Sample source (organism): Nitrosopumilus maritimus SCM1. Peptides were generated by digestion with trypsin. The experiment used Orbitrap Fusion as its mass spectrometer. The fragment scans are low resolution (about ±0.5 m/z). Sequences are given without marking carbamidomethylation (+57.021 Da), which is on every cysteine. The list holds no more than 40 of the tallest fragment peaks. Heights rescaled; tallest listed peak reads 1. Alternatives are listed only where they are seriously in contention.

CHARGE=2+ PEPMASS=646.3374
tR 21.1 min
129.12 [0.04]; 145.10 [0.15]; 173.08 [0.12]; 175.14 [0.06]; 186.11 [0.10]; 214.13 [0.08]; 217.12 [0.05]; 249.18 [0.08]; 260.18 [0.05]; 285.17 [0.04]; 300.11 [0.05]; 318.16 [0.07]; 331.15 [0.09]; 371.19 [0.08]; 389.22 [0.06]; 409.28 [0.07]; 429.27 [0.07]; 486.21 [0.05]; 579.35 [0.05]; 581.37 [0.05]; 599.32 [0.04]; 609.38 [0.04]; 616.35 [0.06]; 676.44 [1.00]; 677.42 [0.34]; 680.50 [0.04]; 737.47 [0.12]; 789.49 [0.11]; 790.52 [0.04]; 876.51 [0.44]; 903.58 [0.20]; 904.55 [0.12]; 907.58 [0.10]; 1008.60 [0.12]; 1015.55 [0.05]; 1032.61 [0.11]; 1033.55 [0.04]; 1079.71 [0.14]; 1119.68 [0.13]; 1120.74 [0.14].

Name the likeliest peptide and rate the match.
TASENLPGLAYR (prob. 99%)

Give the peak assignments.
676.44 = y6; 677.42 = y6 M+1; 903.58 = y8; 145.10 = a2; 1119.68 = y10; 904.55 = y8 M+1; 173.08 = b2; 1032.61 = y9; 789.49 = y7; 371.19 = b4-H2O; 409.28 = y3; 616.35 = b6; 175.14 = y1; 389.22 = b4; 486.21 = b5-NH3; 579.35 = y5; 260.18 = b3; 1015.55 = y9-NH3; 790.52 = y7 M+1; 599.32 = b6-NH3; 1033.55 = y9 M+1

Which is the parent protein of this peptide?
histidine kinase (Nmar_1349, A9A2K6), residues 483 to 494.